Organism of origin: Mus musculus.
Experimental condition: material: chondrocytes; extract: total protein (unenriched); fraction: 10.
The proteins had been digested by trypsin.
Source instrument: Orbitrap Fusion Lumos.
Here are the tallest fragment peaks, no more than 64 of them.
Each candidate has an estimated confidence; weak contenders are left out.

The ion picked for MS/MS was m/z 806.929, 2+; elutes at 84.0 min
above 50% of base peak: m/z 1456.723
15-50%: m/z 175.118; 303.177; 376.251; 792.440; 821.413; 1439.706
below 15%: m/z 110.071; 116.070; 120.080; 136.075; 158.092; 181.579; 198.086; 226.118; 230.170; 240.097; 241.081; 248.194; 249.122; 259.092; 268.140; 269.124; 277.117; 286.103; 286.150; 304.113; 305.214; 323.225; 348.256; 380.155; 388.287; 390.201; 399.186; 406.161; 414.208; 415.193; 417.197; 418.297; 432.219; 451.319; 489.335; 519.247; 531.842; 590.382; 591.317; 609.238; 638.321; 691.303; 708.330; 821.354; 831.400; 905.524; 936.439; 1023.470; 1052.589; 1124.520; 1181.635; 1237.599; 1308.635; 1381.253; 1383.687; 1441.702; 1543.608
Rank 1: [TMTpro]-ALTSDIFEEQR
P(correct): 0.99
Competing matches: none in contention
Formula: C64[13C]7H114N16[15N]2O24; From protein: Ribosyldihydronicotinamide dehydrogenase [quinone] (Nqo2, Q9JI75); Residues: 80-90; Species: Mus musculus; Residues the ladder does not order: none
Annotated peaks:
y1	175.12
y2	303.18
y3	432.22
y5	708.33
y6	821.41
y7	936.44
y8	1023.47
y9	1124.52
y10	1237.60
b1	376.25
b2	489.34
b3	590.38
b5	792.44
b6	905.52
b7	1052.59
b8	1181.64
y1-NH3	158.09
y2-NH3	286.15
y3-H2O	414.21
y3-NH3	415.19
y5-NH3	691.30
a1	348.26
int EE-H2O	241.08
int FE-CO	249.12
int EE	259.09
int FE	277.12
int TSD-H2O	286.10
int TSD	304.11
int IFE	390.20
int FEE	406.16
int LTSD	417.20
int IFEE	519.25
immonium F	120.08
cleaved tag	305.21